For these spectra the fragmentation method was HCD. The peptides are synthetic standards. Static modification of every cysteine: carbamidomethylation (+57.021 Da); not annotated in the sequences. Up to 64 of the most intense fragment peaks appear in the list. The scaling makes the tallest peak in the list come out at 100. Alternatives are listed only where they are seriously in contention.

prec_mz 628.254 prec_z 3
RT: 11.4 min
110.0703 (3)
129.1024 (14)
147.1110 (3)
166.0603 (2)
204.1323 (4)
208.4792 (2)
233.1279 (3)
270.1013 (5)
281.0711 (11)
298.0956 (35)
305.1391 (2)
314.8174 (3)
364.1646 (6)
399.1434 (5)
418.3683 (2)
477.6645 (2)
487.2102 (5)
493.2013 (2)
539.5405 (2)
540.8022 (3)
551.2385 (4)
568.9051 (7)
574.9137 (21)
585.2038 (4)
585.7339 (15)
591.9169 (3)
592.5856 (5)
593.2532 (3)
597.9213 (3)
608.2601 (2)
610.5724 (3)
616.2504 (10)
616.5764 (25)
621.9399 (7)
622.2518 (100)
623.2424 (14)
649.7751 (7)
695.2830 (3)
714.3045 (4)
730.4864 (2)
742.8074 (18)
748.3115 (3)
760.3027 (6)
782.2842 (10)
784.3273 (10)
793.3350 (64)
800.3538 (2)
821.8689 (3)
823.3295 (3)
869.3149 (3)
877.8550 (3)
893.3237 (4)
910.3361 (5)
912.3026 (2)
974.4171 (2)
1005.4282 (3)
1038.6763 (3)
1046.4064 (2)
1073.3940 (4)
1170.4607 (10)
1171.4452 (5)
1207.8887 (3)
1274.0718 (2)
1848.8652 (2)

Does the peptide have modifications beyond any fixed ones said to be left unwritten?
None.

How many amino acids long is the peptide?
Length: 15 residues.

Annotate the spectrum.
622.25: y5 | 793.34: y13(2+) | 298.10: b2 | 574.91: y14(3+) | 742.81: y12(2+) | 585.73: y9(2+) | 129.10: y1-H2O | 1170.46: y9 | 784.33: y13-H2O(2+) | 782.28: y6 | 649.78: y10(2+) | 364.16: y3 | 760.30: b12(2+) | 910.34: y7 | 270.10: a2 | 399.14: b3 | 487.21: b8(2+) | 551.24: b9(2+) | 204.13: y2 | 585.20: b5 | 893.32: y7-NH3 | 714.30: y11(2+) | 1073.39: y8 | 147.11: y1 | 695.28: b6-H2O | 110.07: immonium H | 493.20: y4

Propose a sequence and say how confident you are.
CHTGEKPYQCEECGK [very high]